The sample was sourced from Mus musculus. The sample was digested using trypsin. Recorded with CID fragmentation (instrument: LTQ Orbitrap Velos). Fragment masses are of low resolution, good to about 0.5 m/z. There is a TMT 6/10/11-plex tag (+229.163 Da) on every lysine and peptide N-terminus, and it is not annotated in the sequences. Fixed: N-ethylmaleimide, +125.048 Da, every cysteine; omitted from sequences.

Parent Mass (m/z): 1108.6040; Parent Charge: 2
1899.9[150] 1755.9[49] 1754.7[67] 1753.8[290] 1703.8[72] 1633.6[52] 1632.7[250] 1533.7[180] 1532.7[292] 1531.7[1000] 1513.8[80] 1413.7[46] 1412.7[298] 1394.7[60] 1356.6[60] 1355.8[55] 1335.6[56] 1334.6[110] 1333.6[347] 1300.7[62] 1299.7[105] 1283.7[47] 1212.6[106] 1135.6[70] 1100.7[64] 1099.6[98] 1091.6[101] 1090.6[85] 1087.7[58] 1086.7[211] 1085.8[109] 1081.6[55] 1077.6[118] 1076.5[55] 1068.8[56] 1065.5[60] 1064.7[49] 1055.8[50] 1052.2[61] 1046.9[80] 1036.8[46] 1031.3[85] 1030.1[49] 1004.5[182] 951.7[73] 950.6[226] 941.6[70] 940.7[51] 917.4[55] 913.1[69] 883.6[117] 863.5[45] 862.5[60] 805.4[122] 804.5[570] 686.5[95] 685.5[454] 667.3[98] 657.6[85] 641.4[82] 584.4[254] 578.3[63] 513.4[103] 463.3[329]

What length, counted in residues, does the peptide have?
Number of residues: 17.

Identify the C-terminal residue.
Residue: lysine (K).

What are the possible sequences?
SPVATPTPTMSLPEDSK, probability 99%

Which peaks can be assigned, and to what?
y2 +SK 463.3 | y3 +D 578.3 | y5 +PE 804.5 | y6 +L 917.4 | y7 +S 1004.5 | y8 +M 1135.6 | y10 +PT 1333.6 | y12 +PT 1531.7 | y13 +T 1632.7 | y14 +A 1703.8 | y16 +PV 1899.9 | y16++ 950.6 | b3 +SPV 513.4 | b4 +A 584.4 | b5 +T 685.5 | b7 +PT 883.6 | b9 +PT 1081.6 | b10 +M 1212.6 | b11 +S 1299.7 | b12 +L 1412.7 | b15 +PED 1753.8 | y12-H2O 1513.8 | y16-H2O++ 941.6 | b12-H2O 1394.7 | a5 657.6 | b5-H2O or y10++ 667.3 | precursor-H2O++ 1099.6 | b5 M+1 686.5 | y5 M+1 805.4 | b11 M+1 1300.7 | y10 M+1 1334.6 | b12 M+1 1413.7 | y12 M+1 1532.7 | y13 M+1 1633.6 | b15 M+1 1754.7